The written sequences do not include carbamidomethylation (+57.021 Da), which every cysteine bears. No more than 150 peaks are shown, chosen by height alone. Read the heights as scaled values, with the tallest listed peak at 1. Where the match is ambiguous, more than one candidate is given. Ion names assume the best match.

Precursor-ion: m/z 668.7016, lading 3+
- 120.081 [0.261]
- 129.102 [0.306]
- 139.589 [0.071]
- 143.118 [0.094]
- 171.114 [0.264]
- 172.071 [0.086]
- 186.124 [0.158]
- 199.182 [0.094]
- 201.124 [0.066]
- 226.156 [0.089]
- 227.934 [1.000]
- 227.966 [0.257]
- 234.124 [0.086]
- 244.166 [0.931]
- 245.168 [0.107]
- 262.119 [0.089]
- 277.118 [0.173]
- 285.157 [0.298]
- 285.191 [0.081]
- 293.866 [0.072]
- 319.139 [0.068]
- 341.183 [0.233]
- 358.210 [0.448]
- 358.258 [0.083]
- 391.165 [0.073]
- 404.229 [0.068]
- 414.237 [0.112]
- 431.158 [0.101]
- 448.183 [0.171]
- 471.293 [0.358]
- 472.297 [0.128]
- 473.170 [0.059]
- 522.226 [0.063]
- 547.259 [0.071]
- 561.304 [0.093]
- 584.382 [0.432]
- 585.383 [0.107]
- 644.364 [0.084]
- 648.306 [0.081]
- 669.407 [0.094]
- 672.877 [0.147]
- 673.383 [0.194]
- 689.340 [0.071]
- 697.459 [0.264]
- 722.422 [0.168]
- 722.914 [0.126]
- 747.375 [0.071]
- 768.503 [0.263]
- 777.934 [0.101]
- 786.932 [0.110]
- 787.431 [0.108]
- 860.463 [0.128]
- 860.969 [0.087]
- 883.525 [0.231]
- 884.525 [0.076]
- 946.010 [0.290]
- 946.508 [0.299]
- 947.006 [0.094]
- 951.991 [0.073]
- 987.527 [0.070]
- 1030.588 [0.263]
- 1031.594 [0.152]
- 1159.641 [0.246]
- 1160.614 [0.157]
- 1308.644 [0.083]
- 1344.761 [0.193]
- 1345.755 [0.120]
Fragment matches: y2 = 244.166, y3 = 358.210, y4 = 471.293, y5 = 584.382, y6 = 697.459, y7 = 768.503, y8 = 883.525, y9 = 1030.588, y10 = 1159.641, y11++ = 644.364, y12 = 1344.761, y12++ = 672.877, y13++ = 722.422, y14++ = 786.932, y15++ = 860.463, y17++ = 946.010, b2 = 171.114, b3 = 285.157, y1-H2O = 129.102, y2-H2O = 226.156, y3-NH3 = 341.183, y14-H2O++ = 777.934, a2 = 143.118, internal-GN = 172.071, internal-GK = 186.124, internal-NF-CO = 234.124, internal-NF = 262.119, internal-FE = 277.118, internal-VGK = 285.191, internal-GNF = 319.139, internal-NFE = 391.165, internal-EVGK = 414.237, internal-GNFE = 448.183, F immonium = 120.081, y2 13C = 245.168, y4 13C = 472.297, y5 13C = 585.383, y12++ 13C = 673.383, y14++ 13C = 787.431, y15++ 13C = 860.969, y8 13C = 884.525, y17++ 13C = 946.508, y17++ 13C2 = 947.006, y9 13C = 1031.594, y12 13C = 1345.755
Possible identities:
1. IGNFEVGKEFDALLINPK: confident, 99%
PTMs: none | Precursor mass error: +5.1 ppm | Backbone bonds with an ion: 16 of 17 | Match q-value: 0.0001 | Order taken from the database: P17-K18

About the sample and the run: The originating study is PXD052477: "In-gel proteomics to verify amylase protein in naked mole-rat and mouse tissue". Species listed for the study: Mus musculus and Heterocephalus glaber. Sample conditions: extract: in-gel tryptic digest. Digestion enzyme: trypsin. Instrument and fragmentation method: Orbitrap Exploris 480, HCD.